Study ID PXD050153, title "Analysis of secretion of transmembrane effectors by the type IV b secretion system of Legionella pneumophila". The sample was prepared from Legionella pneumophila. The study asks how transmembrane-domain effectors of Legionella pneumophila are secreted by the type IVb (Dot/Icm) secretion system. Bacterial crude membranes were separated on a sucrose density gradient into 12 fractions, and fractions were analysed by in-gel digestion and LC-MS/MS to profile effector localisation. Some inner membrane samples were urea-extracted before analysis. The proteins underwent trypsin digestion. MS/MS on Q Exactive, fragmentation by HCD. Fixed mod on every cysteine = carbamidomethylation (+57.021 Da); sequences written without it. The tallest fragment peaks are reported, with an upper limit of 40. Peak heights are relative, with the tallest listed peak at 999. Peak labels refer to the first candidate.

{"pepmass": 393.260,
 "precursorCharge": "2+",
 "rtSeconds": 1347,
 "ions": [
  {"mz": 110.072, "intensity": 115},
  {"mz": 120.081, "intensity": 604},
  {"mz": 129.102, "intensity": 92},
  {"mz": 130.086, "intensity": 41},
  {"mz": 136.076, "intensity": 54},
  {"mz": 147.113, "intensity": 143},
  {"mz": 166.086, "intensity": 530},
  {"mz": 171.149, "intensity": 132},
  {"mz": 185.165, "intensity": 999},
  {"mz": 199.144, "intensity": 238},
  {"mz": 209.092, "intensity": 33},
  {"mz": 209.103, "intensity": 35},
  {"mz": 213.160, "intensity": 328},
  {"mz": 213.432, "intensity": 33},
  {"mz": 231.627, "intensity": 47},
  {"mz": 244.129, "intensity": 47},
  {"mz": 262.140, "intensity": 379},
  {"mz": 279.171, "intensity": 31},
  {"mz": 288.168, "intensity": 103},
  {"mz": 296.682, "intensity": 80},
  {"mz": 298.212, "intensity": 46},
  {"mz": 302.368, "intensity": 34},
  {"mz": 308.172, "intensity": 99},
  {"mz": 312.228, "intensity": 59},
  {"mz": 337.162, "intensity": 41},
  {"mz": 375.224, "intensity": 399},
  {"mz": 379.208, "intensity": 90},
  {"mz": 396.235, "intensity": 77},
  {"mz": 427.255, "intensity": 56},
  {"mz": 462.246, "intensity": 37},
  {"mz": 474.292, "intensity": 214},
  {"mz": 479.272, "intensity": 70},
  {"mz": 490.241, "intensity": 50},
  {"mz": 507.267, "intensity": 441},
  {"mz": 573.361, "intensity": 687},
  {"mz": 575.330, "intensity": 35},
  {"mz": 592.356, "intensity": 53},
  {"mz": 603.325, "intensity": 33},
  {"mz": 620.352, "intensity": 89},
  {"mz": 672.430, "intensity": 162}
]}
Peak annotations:
129.102	y1-H2O
130.086	y1-NH3
147.113	y1
171.149	internal VV-CO
185.165	a2
199.144	internal VV
213.160	b2
244.129	y2-H2O
262.140	y2
298.212	internal VVV
312.228	b3
375.224	y3
427.255	internal VVID
474.292	y4
573.361	y5
672.430	y6
Possible sequences:
1. LVVVIDK - very high, 99%
Chemical formula: C37H68N8O10
Calculated mass: 784.5058 Da
Share of listed intensity explained: 59%
Bond coverage: 6 of 6
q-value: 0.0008
Neutral mass: 784.505 Da
Termini: one end was not made by the enzyme
Order not fixed by the main ion series: none